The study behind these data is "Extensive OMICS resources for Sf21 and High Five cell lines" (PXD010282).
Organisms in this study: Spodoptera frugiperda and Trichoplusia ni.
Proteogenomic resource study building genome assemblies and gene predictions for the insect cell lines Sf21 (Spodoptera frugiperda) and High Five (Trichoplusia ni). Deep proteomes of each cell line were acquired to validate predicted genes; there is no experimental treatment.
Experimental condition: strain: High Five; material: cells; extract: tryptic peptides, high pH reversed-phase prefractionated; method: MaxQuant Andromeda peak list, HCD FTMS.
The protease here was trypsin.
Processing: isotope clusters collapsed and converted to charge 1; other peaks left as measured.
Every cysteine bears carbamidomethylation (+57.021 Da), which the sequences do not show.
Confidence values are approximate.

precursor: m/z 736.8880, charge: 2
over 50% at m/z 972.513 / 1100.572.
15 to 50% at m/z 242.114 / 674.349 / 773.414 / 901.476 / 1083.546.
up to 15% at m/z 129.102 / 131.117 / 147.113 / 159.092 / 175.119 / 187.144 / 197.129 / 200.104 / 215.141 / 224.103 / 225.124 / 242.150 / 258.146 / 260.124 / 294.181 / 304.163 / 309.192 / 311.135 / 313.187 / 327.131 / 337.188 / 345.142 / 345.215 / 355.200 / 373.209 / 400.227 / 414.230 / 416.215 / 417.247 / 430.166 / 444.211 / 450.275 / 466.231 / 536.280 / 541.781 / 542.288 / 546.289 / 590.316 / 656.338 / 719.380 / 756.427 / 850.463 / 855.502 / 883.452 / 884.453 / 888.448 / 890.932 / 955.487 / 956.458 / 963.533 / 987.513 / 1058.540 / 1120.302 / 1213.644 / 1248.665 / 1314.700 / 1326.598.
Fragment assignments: 175.119 y1, 187.144 int. TL-28, 197.129 int. TL-18, 200.104 int. QA, 215.141 int. TL, 242.114 b3-18, 242.150 int. LQ, 260.124 b3, 304.163 y2, 313.187 int. LQA, 345.215 a4, 355.200 b4-18, 373.209 b4, 417.247 y3, 541.781 y9-18^2, 546.289 y4, 656.338 y5-18, 674.349 y5, 773.414 y6, 884.453 y7-17, 901.476 y7, 955.487 y8-17, 972.513 y8, 1083.546 y9-17, 1100.572 y9, 1314.700 y11
Best hit: ASTLQAQVQELER (secure)
Formula: C61H105N19O23 | Precursor mass error: -1.1 ppm | Matched intensity: 78% | Source protein: non-specific serine/threonine protein kinase (LOC113503141, A0A7E5WKW3) | Residues: 745-757 | Taxon: Trichoplusia ni | Measured neutral mass: 1471.761 Da | Order not shown by the fragments: A1-S2